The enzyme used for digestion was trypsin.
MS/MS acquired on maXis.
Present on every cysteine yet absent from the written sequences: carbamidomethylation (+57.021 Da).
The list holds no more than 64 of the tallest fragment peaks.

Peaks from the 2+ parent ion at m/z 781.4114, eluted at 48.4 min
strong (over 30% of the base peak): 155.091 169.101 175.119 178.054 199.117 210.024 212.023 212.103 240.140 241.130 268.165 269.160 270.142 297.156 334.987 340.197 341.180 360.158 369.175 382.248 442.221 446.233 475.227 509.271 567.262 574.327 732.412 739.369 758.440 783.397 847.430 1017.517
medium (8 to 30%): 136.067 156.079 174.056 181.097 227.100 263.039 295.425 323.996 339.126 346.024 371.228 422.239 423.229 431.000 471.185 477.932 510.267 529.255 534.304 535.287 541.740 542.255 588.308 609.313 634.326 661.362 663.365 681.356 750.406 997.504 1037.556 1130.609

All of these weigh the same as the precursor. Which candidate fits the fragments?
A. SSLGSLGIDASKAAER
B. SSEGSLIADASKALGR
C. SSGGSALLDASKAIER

A - SSLGSLGIDASKAAER.

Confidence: near certain, 99%
Peak annotations: 175.119 -> y1, 270.142 -> b3-H2O, 371.228 -> int LGSL, 446.233 -> y4, 509.271 -> y10++, 574.327 -> y5, 661.362 -> y6, 732.412 -> y7, 847.430 -> y8, 1017.517 -> y10, 1130.609 -> y11